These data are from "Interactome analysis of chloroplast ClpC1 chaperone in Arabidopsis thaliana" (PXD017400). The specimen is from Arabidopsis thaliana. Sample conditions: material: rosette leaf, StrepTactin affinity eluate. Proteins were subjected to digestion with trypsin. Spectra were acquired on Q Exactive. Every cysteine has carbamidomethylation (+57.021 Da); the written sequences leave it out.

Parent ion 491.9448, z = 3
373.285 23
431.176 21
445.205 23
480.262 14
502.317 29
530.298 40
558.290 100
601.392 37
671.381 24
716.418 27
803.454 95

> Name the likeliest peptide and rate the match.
{"GSDKGILSDVELLK": "99%"}

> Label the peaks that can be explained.
y(3) at 373.285 | y(4) at 502.317 | y(5) at 601.392 | y(6) at 716.418 | y(7) at 803.454 | b(5) at 445.205 | b(6) at 558.290 | b(7) at 671.381 | a(6) at 530.298 | SDVE internal at 431.176

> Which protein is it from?
Magnesium-chelatase subunit ChlH, chloroplastic (CHLH, Q9FNB0), residues 862 to 875 (not unique: other genes encoding it, 1).

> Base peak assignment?
Peak at m/z 558.290, assigned b(6): the first 6 residues (GSDKGI), charge 1+.

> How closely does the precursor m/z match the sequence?
With a calculated m/z of 491.9435, the error comes to +2.7 ppm.